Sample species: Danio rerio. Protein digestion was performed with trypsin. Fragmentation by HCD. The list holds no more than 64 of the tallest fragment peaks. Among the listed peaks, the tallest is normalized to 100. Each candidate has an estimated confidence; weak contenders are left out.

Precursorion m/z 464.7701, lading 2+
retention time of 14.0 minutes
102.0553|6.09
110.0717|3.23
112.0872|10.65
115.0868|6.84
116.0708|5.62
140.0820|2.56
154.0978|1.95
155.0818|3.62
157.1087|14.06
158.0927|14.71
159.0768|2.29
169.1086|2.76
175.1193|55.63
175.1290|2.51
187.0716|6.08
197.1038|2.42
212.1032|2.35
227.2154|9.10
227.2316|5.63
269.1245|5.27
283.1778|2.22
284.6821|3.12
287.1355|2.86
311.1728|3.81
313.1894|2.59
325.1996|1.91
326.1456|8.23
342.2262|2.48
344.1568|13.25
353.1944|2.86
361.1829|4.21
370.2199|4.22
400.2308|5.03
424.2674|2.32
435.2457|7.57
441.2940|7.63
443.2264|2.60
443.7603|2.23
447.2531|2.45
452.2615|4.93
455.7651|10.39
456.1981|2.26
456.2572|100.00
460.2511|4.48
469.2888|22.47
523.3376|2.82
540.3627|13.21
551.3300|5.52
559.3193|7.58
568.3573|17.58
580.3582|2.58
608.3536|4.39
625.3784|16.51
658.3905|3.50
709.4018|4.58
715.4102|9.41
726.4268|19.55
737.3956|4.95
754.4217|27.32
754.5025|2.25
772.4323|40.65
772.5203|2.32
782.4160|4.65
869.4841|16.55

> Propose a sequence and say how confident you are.
RGGVVVGER
Certainty: firm
Next best: -

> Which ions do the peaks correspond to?
175.1193: y1; 361.1829: y3; 460.2511: y4; 559.3193: y5; 658.3905: y6; 715.4102: y7; 772.4323: y8; 370.2199: b4; 469.2888: b5; 568.3573: b6; 284.6821: b6 2+; 625.3784: b7; 313.1894: b7 2+; 754.4217: b8; 157.1087: y1-H2O; 158.0927: y1-NH3; 287.1355: y2-NH3; 344.1568: y3-NH3; 443.2264: y4-NH3; 197.1038: b2-NH3; 353.1944: b4-NH3; 452.2615: b5-NH3; 551.3300: b6-NH3; 608.3536: b7-NH3; 737.3956: b8-NH3; 342.2262: a4; 441.2940: a5; 540.3627: a6; 726.4268: a8; 455.7651: p-H2O 2+; 456.2572: p-NH3 2+; 159.0768: internal GE-CO; 187.0716: internal GE; 102.0553: Imm-E; 112.0872: Imm-R-NH3

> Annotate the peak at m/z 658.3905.
m/z 658.3905 is due to y6, that is, the last 6 residues (VVVGER), charge 1+.

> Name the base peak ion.
The annotation at m/z 456.2572 is p-NH3 2+, which stands for the whole peptide after loss of ammonia.

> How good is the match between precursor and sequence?
Referenced to the computed m/z of 464.7698, the error is +0.7 ppm.